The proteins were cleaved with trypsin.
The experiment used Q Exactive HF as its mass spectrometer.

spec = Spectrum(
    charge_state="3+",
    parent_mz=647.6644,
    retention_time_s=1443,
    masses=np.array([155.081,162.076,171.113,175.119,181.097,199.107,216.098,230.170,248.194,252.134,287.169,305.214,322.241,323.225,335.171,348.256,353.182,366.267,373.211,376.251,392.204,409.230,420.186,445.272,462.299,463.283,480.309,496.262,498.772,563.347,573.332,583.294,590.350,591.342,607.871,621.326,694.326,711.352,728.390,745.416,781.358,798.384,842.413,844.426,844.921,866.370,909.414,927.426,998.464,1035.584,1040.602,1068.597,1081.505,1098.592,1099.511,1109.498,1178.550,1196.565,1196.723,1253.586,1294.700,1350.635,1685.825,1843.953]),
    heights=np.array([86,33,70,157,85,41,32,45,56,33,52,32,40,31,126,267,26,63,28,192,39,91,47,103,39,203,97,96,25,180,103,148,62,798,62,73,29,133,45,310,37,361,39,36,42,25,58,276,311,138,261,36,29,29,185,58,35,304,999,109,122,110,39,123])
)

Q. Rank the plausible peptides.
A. [TMTpro]-ASQPGPTAESQSSPHR
Match probability: 99%

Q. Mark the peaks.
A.
b_3 591.34
y_7 798.38
y_9 998.46
b_5 745.42
y_11 1196.57
y_8 927.43
a_1 348.26
b_2 463.28
b_1 376.25
y_10 1099.51
a_3 563.35
y_1 175.12
y_5 583.29
y_6 711.35
y_13 1350.64
y_12 1253.59
b_2-18 445.27
b_3-18 573.33
y_4 496.26
y_3 409.23
internal PG 155.08
internal PT-18 181.10
internal PT-28 171.11
y_8-18 909.41
b_5-17 728.39
internal PT 199.11
y_3-17 392.20
y_7-17 781.36
y_11-18 1178.55
internal PGP 252.13
internal SQ 216.10
cleaved tag 305.21
y_10-18 1081.51
y_6-17 694.33
internal PGPT 353.18

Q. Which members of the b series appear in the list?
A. b1, b2, b3 and b5.

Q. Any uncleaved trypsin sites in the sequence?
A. None present.

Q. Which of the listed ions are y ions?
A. y1, y3, y4, y5, y6, y7, y8, y9, y10, y11, y12 and y13.